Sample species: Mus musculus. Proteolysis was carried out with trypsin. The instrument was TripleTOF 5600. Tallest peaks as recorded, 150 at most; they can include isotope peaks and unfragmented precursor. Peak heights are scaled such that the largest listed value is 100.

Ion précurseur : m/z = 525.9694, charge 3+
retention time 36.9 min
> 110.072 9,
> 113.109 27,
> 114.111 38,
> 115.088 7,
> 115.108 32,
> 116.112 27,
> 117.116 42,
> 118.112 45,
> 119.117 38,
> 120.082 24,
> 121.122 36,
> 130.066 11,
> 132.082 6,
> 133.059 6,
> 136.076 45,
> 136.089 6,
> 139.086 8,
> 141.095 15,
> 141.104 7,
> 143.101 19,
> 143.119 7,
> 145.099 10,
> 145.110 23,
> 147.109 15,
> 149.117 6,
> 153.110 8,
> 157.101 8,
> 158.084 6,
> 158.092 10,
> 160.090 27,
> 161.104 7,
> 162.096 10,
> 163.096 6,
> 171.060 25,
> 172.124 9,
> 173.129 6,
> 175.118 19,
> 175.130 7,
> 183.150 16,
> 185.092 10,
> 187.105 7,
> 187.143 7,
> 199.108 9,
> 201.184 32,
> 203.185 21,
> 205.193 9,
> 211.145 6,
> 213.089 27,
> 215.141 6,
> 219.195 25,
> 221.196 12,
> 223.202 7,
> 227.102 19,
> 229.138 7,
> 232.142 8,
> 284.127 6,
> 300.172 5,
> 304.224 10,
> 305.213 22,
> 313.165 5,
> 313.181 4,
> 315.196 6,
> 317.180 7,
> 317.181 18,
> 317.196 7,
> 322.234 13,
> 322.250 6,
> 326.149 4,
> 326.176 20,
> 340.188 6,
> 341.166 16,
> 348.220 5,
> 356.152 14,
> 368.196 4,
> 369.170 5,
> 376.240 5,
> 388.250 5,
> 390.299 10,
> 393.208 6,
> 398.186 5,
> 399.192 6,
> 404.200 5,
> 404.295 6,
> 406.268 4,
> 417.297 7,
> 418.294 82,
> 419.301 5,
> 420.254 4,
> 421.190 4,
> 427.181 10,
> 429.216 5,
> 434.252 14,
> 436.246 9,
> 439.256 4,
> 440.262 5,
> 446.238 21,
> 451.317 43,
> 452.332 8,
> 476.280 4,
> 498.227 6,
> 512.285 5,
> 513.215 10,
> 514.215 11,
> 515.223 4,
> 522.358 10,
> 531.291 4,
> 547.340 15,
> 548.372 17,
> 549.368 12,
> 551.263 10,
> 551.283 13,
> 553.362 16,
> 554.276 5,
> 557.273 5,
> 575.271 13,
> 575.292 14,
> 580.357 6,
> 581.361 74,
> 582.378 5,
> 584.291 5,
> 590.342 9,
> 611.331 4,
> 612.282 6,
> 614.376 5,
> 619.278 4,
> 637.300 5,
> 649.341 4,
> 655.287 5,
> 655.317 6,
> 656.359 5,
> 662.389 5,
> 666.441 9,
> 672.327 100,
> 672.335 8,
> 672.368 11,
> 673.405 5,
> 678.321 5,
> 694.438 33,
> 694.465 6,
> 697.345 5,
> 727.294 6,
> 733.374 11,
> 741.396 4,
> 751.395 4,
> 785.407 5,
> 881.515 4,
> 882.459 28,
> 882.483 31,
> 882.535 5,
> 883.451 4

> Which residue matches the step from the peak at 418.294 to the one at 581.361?
Spacing 163.067 -> tyrosine (Y), residue mass 163.063.

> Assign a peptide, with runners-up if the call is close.
(itraq8)-IYIPLPEEAAR (0.99)

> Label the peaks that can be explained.
m/z 175.118: y1
m/z 317.196: y3
m/z 446.238: y4
m/z 575.271: y5
m/z 672.335: y6
m/z 785.407: y7
m/z 393.208: y7++
m/z 882.459: y8
m/z 418.294: b1
m/z 581.361: b2
m/z 694.438: b3
m/z 158.092: y1-NH3
m/z 557.273: y5-H2O
m/z 655.317: y6-NH3
m/z 390.299: a1
m/z 553.362: a2
m/z 666.441: a3
m/z 340.188: int LPE
m/z 427.181: int PEEA
m/z 136.076: immonium Y
m/z 305.213: whole tag
m/z 113.109: reporter
m/z 114.111: reporter
m/z 115.108: reporter
m/z 116.112: reporter
m/z 117.116: reporter
m/z 118.112: reporter
m/z 119.117: reporter
m/z 121.122: reporter
m/z 419.301: b1 isotope